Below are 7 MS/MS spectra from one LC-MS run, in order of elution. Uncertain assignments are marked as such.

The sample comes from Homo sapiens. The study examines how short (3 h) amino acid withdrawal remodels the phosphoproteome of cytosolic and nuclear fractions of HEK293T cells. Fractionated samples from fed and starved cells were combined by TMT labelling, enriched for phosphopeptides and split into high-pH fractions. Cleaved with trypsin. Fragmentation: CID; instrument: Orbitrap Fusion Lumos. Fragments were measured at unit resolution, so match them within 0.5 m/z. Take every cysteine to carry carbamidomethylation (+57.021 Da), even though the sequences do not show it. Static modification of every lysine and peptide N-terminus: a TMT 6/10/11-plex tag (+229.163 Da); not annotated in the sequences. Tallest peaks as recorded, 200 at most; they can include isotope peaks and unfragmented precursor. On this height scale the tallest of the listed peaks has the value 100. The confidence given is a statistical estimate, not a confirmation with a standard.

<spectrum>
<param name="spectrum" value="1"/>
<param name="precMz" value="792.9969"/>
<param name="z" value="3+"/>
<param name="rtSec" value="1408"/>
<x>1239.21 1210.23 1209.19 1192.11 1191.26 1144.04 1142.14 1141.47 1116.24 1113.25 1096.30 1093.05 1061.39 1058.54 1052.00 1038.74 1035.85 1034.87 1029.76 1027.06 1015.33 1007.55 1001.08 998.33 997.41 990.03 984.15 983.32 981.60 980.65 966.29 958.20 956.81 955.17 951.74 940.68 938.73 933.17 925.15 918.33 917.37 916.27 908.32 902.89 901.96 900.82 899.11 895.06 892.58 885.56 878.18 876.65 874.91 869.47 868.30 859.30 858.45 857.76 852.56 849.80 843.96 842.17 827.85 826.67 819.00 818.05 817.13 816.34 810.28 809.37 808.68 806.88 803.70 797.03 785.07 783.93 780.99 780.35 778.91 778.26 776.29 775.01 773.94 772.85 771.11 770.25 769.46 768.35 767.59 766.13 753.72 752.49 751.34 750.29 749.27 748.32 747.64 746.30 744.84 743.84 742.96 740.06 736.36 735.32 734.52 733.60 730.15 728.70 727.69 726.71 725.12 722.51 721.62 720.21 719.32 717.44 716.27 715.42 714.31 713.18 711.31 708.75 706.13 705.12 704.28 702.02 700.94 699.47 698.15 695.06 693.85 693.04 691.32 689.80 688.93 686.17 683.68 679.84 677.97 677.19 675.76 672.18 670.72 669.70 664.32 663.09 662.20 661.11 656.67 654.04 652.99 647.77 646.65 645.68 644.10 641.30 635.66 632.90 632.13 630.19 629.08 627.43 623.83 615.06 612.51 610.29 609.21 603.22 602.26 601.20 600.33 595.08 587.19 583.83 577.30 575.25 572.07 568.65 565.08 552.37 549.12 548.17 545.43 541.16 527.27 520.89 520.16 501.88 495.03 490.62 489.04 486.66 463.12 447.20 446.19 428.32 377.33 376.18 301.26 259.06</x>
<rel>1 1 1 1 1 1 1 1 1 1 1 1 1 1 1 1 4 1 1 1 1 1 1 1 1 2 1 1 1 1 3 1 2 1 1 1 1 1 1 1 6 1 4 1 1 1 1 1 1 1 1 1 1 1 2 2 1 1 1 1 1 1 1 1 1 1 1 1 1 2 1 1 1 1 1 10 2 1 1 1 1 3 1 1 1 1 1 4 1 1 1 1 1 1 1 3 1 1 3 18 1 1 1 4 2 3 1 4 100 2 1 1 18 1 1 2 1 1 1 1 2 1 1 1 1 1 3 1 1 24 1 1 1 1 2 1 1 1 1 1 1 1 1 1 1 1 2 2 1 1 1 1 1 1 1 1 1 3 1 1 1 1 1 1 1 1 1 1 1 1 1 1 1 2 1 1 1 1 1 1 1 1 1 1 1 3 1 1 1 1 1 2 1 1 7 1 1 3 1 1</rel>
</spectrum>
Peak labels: 446.19 = y4, 662.20 = y6 +SE, 520.89 = b6-H3PO4++, 632.90 = b8-H3PO4++, 809.37 = b11-H3PO4++, 695.06 = y12-H2O++ or y12-NH3++, 447.20 = y4 iso1, 663.09 = y6 iso1
Leading candidate: APESKS(+79.97)GS(+79.97)GS(+79.97)ESEPSSR
Conf.: 0.55
Lower-ranked matches: APES(+79.97)KSGS(+79.97)GS(+79.97)ESEPSSR - 0.25; another sequence or form - 0.20
Localization is not certain.
Observed mass: 2375.969 Da

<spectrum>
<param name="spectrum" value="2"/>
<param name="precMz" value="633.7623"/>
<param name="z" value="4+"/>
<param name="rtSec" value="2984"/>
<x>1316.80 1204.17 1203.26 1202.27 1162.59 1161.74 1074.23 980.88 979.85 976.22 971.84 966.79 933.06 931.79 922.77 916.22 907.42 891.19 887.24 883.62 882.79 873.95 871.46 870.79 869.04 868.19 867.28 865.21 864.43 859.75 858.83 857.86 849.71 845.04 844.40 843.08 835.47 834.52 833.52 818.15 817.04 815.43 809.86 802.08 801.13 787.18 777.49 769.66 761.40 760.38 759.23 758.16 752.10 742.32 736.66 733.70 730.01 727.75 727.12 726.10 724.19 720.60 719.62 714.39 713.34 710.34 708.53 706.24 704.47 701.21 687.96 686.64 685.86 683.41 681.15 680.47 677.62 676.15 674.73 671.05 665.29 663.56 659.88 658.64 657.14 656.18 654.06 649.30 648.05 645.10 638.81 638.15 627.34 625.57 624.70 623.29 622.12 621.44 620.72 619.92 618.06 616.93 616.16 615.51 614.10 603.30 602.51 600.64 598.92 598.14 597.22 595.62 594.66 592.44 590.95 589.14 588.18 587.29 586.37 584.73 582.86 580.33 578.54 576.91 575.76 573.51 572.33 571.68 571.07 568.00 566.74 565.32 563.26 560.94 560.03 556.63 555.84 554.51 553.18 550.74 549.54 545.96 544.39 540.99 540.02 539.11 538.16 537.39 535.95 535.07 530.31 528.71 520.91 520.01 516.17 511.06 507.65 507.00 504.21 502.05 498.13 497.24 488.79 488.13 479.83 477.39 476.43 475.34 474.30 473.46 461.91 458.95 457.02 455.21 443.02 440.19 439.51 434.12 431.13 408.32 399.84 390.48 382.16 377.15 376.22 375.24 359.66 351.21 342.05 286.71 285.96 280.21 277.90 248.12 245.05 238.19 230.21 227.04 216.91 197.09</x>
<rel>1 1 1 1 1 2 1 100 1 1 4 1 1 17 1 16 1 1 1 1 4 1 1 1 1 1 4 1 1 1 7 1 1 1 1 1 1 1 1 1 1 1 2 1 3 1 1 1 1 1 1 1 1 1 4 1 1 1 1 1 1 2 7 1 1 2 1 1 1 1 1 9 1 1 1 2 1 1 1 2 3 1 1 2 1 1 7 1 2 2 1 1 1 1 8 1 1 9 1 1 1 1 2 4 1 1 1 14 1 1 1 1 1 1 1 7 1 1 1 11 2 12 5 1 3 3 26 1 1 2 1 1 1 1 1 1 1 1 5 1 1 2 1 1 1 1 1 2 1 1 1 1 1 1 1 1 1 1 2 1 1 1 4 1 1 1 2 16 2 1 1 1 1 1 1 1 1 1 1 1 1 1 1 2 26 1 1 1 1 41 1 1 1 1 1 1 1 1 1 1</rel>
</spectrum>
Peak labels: 376.22 = y1 +K, 475.34 = y2 +V, 572.33 = y3 +P, 286.71 = y3++, 665.29 = y9++, 658.64 = b10++, 736.66 = b11++ +R, 801.13 = b12++ +E, 858.83 = b13++ +D, 916.22 = b14++ +D, 980.88 = b15++ +E, 553.18 = b9-H3PO4++, 809.86 = b13-H3PO4++, 867.28 = b14-H3PO4++, 931.79 = b15-H3PO4++, 971.84 = b15-H2O++, 377.15 = y1 iso1, 476.43 = y2 iso1, 573.51 = y3 iso1
Leading candidate: GS(+79.97)GGS(+79.97)S(+79.97)GDELREDDEPVK
Conf.: 0.75
Lower-ranked matches: another sequence or form - 0.25
Observed mass: 2531.020 Da

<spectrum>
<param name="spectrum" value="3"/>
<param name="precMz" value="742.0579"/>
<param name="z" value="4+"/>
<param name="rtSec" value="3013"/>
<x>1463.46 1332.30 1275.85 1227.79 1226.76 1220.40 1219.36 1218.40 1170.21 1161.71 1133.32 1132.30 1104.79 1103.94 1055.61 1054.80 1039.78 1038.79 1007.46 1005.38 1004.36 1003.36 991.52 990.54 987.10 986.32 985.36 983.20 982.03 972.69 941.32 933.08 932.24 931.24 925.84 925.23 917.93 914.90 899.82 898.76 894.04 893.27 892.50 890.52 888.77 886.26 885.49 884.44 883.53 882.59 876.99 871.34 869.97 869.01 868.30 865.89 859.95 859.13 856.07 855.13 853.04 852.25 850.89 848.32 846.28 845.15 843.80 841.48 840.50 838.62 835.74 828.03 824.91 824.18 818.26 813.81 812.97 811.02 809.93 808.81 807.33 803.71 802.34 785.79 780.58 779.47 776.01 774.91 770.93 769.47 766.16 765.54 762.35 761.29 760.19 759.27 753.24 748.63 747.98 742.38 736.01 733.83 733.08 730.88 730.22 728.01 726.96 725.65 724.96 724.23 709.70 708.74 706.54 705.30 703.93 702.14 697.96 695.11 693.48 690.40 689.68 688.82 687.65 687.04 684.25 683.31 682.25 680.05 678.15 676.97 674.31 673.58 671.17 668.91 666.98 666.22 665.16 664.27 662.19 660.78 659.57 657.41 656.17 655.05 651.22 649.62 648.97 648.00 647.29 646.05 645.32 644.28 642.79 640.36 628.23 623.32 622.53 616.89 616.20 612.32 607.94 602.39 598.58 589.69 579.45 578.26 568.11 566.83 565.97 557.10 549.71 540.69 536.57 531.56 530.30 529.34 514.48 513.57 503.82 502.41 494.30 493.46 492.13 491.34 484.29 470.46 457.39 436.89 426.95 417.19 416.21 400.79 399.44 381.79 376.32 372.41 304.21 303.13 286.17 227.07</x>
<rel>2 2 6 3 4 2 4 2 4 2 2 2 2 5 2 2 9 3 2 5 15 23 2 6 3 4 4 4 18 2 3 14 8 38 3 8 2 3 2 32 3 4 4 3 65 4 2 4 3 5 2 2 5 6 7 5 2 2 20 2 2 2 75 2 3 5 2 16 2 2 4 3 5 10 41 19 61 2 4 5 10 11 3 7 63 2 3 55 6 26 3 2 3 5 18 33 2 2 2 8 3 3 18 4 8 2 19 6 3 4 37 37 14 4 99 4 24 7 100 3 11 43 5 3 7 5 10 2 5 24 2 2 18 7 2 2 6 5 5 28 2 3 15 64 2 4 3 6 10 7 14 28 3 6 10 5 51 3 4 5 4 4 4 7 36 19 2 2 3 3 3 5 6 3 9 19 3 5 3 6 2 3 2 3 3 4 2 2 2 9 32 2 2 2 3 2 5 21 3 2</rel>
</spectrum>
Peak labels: 303.13 = y2 +QR, 416.21 = y3 +L, 529.34 = y4 +L, 644.28 = y5 +D, 759.27 = y6 +D, 1003.36 = y8 +DE, 647.29 = b6++, 769.47 = b8++ +DE, 982.03 = b11++ +S(+79.97)EE, 655.05 = b11+++, 1039.78 = b12++ +D, 693.48 = b12+++, 774.91 = b14+++ +ED, 812.97 = b15+++ +D, 850.89 = b16+++ +L, 931.24 = b18+++ +LQ, 985.36 = y8-H2O, 540.69 = b5-H3PO4++, 803.71 = b9-H3PO4++, 868.30 = b10-H3PO4++, 579.45 = b10-H3PO4+++, 933.08 = b11-H3PO4++, 990.54 = b12-H3PO4++, 780.58 = b15-H3PO4+++, 818.26 = b16-H3PO4+++, 622.53 = b11-H3PO4+++ or y10-H2O++, 417.19 = y3 iso1, 530.30 = y4 iso1, 645.32 = y5 iso1, 760.19 = y6 iso1, 1004.36 = y8 iso1
Leading candidate: RKTS(+79.97)S(+79.97)DDES(+79.97)EEDEDDLLQR
Conf.: 0.60
Lower-ranked matches: RKT(+79.97)SS(+79.97)DDES(+79.97)EEDEDDLLQR - 0.20; RKT(+79.97)S(+79.97)SDDES(+79.97)EEDEDDLLQR - 0.20
Localization is not certain.
Observed mass: 2964.202 Da

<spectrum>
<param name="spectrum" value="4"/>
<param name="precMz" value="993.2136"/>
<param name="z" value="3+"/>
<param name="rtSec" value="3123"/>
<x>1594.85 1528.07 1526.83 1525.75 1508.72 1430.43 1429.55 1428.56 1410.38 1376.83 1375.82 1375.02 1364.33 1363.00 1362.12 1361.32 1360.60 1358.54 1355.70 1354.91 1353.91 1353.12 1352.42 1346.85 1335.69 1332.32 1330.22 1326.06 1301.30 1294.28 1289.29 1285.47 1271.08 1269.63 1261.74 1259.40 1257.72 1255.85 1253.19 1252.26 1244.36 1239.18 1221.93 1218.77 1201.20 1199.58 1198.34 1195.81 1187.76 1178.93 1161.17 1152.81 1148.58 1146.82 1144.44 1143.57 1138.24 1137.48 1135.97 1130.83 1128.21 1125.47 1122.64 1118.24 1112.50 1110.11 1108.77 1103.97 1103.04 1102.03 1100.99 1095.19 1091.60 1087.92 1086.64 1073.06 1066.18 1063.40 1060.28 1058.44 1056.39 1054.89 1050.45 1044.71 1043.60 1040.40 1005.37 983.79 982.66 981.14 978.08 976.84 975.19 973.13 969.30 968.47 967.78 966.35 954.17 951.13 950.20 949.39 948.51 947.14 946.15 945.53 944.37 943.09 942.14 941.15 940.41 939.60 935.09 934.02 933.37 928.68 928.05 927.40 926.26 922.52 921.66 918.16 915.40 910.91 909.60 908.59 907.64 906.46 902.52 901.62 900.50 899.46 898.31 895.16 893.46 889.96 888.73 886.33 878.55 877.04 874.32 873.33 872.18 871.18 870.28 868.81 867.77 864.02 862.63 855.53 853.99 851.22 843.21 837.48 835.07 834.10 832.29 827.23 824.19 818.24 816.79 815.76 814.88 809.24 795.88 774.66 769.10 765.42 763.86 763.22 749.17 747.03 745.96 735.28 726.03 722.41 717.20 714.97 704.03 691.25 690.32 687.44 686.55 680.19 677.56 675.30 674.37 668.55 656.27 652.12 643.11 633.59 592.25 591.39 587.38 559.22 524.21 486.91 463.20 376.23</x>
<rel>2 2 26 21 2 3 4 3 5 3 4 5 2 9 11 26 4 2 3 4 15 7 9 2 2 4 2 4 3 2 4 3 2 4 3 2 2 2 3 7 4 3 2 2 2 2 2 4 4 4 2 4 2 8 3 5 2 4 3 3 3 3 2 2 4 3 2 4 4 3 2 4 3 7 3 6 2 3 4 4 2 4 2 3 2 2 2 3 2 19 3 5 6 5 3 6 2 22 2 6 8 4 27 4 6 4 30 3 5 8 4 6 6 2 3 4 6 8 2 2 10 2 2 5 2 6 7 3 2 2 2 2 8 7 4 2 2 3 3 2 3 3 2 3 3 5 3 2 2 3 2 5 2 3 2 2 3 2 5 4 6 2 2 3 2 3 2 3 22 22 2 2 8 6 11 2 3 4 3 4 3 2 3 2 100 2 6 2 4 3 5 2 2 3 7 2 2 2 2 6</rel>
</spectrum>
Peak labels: 376.23 = y1 +K, 735.28 = y5, 898.31 = y6 +Y, 1428.56 = y12, 1525.75 = y13 +P, 763.86 = y13++, 587.38 = b1 +K, 674.37 = b2 +S, 927.40 = b5 +PVG, 1146.82 = y19-H3PO4++, 1353.91 = b7-H3PO4, 677.56 = b7-H3PO4++, 726.03 = b8-H3PO4++, 675.30 = b2 iso1, 899.46 = y6 iso1, 1354.91 = b7-H3PO4 iso1
Leading candidate: KSPVGKS(+79.97)PPSTGSTYGSSQK at M+1
Conf.: 0.95
Lower-ranked matches: none
Elemental formula: C116[13C]16H219N28[15N]4O42P
Observed mass: 2976.619 Da (M+1 peak)

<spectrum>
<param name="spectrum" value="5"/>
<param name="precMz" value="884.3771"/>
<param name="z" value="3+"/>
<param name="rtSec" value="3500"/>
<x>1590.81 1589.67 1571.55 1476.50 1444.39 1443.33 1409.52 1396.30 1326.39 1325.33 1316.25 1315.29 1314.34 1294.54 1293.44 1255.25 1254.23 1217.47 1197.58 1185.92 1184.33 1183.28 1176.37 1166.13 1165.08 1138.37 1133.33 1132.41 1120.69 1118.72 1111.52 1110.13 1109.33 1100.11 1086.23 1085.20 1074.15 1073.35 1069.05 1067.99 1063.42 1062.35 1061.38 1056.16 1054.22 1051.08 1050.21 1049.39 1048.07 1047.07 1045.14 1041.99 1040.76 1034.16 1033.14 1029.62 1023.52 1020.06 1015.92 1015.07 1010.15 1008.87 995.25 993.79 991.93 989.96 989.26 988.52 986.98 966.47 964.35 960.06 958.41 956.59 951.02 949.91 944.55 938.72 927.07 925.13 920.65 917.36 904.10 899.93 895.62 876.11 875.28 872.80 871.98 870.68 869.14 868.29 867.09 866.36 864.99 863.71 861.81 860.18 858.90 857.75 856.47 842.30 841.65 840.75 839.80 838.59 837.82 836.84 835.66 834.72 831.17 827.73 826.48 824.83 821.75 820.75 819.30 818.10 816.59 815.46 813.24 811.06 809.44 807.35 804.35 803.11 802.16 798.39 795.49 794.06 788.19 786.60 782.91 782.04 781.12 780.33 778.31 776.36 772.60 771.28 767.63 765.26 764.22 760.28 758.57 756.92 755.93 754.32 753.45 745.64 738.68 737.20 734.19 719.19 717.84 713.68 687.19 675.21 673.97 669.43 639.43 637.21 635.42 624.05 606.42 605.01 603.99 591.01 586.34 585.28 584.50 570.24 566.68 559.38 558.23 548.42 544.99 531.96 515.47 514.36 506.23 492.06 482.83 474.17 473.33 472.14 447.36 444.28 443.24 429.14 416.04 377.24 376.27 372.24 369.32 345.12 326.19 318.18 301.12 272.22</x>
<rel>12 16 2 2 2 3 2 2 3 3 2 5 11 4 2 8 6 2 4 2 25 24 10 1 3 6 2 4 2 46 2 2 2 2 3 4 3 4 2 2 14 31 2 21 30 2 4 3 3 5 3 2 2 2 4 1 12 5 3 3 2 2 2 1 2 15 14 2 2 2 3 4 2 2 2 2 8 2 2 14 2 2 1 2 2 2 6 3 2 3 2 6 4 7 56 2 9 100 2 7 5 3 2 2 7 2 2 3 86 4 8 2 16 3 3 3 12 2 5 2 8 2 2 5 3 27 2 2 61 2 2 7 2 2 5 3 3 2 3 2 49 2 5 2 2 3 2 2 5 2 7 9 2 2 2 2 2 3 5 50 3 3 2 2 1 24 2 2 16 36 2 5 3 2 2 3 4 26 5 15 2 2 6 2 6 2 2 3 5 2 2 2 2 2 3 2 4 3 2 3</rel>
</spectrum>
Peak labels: 1314.34 = y11, 944.55 = y14++ +SKE, 506.23 = b2 +FE, 635.42 = b3 +E, 605.01 = b6++ +ESK, 669.43 = b7++ +E, 767.63 = b9++ +PV, 860.18 = b11++ +AD, 925.13 = b12++ +E, 989.96 = b13++ +E, 1054.22 = b14++ +E, 1118.72 = b15++ +E, 1176.37 = b16++ +D, 803.11 = y6 or b10++, 1315.29 = y11 iso1
Leading candidate: FEEESKEPVADEEEEDS(+79.97)D
Conf.: 0.99
Lower-ranked matches: none
Elemental formula: C102[13C]8H166N21[15N]2O50P
Observed mass: 2650.109 Da
Specificity: one end was not made by the enzyme

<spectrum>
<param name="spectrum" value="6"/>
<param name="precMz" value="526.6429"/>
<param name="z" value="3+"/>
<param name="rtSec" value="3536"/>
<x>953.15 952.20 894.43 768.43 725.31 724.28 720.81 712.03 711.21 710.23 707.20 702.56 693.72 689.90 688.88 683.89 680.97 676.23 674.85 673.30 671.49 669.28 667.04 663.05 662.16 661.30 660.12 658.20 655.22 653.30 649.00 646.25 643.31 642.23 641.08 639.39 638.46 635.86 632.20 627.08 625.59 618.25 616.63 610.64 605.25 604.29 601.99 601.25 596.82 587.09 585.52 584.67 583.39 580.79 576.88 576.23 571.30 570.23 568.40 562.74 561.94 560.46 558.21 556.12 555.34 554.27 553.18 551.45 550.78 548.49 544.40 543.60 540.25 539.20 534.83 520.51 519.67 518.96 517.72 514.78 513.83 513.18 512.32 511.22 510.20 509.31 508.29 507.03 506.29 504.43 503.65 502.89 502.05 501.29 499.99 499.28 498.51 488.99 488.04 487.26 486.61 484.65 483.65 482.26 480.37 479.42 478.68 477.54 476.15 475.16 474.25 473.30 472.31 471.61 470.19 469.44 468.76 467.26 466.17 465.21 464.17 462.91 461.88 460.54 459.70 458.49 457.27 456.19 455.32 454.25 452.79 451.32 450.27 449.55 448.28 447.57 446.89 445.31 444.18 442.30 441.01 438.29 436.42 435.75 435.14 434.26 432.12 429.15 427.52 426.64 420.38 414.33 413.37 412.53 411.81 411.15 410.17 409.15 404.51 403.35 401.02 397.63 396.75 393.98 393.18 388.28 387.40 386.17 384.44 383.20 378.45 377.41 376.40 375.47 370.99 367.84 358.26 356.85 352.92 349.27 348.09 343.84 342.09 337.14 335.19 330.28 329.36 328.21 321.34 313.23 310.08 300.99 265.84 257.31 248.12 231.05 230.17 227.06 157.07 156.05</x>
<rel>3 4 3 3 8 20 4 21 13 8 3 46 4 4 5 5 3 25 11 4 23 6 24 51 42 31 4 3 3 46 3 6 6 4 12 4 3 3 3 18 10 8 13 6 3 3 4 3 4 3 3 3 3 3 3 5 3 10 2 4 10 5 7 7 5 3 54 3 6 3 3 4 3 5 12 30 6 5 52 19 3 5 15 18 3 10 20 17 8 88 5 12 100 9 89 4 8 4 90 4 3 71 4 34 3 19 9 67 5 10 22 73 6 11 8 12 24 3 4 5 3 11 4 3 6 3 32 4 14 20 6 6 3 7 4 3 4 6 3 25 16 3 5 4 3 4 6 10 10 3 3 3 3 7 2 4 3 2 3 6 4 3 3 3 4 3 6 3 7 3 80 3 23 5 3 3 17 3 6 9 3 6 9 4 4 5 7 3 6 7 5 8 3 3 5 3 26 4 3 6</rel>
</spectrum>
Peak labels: 376.40 = y1 +K, 473.30 = y2 +P, 570.23 = y3 +P, 358.26 = b1 +Q, 468.76 = b6++, 504.43 = b7++ +A, 553.18 = b8++ +P, 520.51 = p-H2O+++, 377.41 = y1 iso1, 474.25 = y2 iso1, 571.30 = y3 iso1
Leading candidate: QRLGT(+79.97)AAPPK at M+1
Conf.: 0.90
Lower-ranked matches: none
Elemental formula: C61[13C]8H120N17[15N]2O20P
Observed mass: 1576.907 Da (M+1 peak)

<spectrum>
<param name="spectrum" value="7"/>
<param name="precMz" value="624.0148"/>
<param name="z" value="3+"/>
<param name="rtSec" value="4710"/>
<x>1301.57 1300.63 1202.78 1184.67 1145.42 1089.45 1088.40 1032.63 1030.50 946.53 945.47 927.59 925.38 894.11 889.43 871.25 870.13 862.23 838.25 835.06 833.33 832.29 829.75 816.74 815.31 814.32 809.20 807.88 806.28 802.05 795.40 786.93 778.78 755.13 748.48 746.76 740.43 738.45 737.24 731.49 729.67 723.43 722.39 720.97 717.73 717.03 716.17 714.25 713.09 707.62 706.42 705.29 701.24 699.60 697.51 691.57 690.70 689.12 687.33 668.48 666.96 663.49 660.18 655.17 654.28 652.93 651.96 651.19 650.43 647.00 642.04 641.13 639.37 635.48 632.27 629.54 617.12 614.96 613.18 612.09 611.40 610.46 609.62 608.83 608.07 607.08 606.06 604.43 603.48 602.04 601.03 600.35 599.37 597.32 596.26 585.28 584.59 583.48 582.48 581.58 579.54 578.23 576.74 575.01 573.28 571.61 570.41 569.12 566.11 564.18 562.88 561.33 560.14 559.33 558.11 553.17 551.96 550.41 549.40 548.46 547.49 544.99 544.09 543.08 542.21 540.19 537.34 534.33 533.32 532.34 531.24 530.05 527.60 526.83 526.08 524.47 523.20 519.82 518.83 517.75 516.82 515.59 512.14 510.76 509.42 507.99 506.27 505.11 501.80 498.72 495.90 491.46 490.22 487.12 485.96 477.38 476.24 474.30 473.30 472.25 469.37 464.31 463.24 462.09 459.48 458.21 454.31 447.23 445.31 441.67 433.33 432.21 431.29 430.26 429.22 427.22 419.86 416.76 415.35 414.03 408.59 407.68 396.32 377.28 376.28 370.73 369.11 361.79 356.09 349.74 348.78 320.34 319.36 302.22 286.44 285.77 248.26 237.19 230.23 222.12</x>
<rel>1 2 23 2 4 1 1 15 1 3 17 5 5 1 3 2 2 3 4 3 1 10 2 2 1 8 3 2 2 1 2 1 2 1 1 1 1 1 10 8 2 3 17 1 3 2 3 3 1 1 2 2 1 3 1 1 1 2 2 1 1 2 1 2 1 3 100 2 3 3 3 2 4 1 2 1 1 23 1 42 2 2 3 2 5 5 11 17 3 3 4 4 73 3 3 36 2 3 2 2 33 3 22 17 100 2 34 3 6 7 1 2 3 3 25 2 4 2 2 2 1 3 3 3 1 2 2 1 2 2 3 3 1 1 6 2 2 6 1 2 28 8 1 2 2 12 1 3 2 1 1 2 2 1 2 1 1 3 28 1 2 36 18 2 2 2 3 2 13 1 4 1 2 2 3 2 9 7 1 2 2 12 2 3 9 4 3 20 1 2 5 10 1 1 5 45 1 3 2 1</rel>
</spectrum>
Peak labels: 376.28 = y1 +K, 473.30 = y2 +P, 570.41 = y3 +P, 285.77 = y3++, 737.24 = y4 +S(+79.97), 419.86 = y5++ +T, 925.38 = y6 +S, 463.24 = y6++, 531.24 = b3 +TVT, 731.49 = b5 +TV, 832.29 = b6 +T, 945.47 = b7 +I, 1032.63 = b8 +S, 516.82 = b8++, 1300.63 = b10 +TS(+79.97), 639.37 = y4-H3PO4, 320.34 = y4-H3PO4++, 407.68 = b6-H2O++, 464.31 = b7-H2O++, 507.99 = b8-H2O++, 1202.78 = b10-H3PO4, 604.43 = a4, 377.28 = y1 iso1, 474.30 = y2 iso1, 833.33 = b6 iso1, 946.53 = b7 iso1, 1301.57 = b10 iso1
Leading candidate: TVTTVTISTS(+79.97)PPK
Conf.: 0.98
Lower-ranked matches: none
Elemental formula: C74[13C]8H143N16[15N]2O28P
Observed mass: 1869.023 Da
Specificity: one end was not made by the enzyme